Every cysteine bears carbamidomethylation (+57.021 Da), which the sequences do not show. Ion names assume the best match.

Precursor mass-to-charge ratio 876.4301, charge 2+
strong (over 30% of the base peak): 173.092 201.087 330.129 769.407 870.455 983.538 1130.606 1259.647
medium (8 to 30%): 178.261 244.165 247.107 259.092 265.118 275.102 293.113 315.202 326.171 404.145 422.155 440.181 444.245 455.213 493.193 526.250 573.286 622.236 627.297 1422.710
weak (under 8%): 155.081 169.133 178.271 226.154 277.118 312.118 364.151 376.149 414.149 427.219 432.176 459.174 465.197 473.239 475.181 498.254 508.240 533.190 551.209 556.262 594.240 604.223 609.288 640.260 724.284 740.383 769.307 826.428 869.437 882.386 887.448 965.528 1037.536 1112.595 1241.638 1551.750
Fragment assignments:
173.09: a2
201.09: b2
312.12: b3-H2O
330.13: b3
459.17: b4
1422.71: y12
1551.75: y13
ID: EAEENFRSISANEKK
Reliability: 60%
Alternative assignments: other, 40%
Likely interfering peptide: AEEYEFLTPVEEAPK, 2+, precursor 876.42. Ions: y2 244.17, y3 315.20, y4 444.25, b4 493.19, y5 573.29, b5 622.24, b6 769.31, y7 769.41, y8 870.46, b7 882.39, y9 983.54, y10 1130.61, y11 1259.65

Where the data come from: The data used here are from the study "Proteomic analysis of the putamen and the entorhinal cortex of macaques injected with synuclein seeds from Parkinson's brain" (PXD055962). Sample details: organism: Papio (baboon). The proteins had been digested by trypsin. The instrument was Orbitrap Fusion Lumos, and the fragmentation method was HCD.